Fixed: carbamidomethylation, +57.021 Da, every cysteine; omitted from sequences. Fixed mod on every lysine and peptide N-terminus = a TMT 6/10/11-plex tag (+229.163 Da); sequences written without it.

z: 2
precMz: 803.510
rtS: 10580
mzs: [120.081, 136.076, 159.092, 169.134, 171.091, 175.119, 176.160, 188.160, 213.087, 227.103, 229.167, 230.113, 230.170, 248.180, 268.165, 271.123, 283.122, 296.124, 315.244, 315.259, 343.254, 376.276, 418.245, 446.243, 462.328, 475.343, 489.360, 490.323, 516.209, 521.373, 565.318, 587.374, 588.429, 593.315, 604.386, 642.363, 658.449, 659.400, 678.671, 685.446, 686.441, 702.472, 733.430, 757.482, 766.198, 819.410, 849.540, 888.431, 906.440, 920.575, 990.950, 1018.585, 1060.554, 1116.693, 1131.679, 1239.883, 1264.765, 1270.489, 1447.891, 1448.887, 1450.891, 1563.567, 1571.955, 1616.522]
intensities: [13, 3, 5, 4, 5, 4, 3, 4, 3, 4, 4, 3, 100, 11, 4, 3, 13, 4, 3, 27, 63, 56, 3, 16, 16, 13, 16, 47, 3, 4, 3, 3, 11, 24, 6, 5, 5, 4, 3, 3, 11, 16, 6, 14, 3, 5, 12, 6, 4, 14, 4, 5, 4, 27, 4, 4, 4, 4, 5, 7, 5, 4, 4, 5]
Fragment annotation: y1+ (376.276) | y2+ (475.343) | y3+ (588.429) | y4+ (702.472) | y5+ (849.540) | y6+ (920.575) | y8+ (1116.693) | b1+ (343.254) | b2+ (490.323) | b3+ (587.374) | b4+ (686.441) | b5+ (757.482) | b7+ (1018.585) | b8+ (1131.679) | y4-NH3+ (685.446) | a1+ (315.259) | a2+ (462.328) | a4+ (658.449) | int. PVA (268.165) | int. AFNL (446.243) | int. PVAFNL (642.363) | imm F (120.081) | whole tag (230.170)
Putative peptide: LFPVAFNLVK (prob. 0.99)
Chemical formula: C74[13C]8H130N14[15N]2O16
Calculated monoisotopic mass: 1605.0060 Da
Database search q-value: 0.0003
Source protein: SEC14-like protein 4 (SEC14L4, Q9UDX3)
Position in protein: 197-206
Organism: Homo sapiens
Measured neutral mass: 1605.005 Da
Order not fixed by the main ion series: none

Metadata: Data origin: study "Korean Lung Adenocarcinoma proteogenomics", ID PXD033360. Sample from Homo sapiens. The sample: material: lung tissue; clinical group: never-smoker lung adenocarcinoma without EGFR or ALK alteration; extract: tryptic peptides, high-pH reversed-phase fraction, global proteome; fraction: 15. The peptides come from proteins digested with trypsin. Instrument: Q Exactive; fragmentation: HCD.